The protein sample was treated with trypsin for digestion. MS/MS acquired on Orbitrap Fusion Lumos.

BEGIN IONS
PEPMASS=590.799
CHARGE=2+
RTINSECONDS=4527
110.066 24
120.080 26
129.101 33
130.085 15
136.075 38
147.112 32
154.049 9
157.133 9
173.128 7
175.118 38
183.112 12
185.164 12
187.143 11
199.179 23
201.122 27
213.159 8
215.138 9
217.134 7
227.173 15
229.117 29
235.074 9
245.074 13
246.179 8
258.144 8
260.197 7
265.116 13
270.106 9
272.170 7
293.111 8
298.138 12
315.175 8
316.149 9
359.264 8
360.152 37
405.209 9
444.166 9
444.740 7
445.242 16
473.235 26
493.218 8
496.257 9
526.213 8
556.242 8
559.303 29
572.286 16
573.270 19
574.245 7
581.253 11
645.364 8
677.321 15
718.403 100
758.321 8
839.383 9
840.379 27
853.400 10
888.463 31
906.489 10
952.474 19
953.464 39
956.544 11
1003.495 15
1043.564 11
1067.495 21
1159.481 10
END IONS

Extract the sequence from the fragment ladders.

Precursor neutral mass is 1179.583 Da (m/z 590.799, charge state 2+).

y ladder, starting at 19.018 for water plus a proton, read from the C-terminus:
y1 147.112: +128.094 = K
y2 246.179: +99.067 = V
y3 359.264: +113.085 = L/I
y ion 718.403: +359.139 = unidentified residues
y ion 952.474: +234.071 = maybe M(+15.99) + S; order not shown
y ion 1067.495: +115.021 = D
Interval from the last y ion to the full peptide (MH+): 113.10 = L/I

b-ion ladder, read starting at the N-terminus, from a single proton (1.007):
b2 229.117: +228.110 = maybe D + L/I, or E + V, or M + P; order not shown
b3 316.149: +87.032 = S

Joining the ladders at b 316.149 and y 718.403: 147.05 = M(+15.99)

The steps fix LDSM(ox)<359.139>LVK, where a mass stands for residues that they leave open. L = Leu or Ile.

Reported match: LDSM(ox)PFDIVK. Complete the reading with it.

359.139 Da is PFD, whose residues add up to 359.148.
Total: 1179.585 Da calculated, 1179.583 Da from the precursor.

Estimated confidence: secure
Assignments: 147.11 y_1; 246.18 y_2; 359.26 y_3; 718.40 y_6; 952.47 y_8; 1067.50 y_9; 229.12 b_2; 316.15 b_3; 129.10 y_1-H2O; 130.09 y_1-NH3; 298.14 b_3-H2O; 201.12 a_2; 360.15 int(PFD); 473.24 int(PFDI); 120.08 Imm-F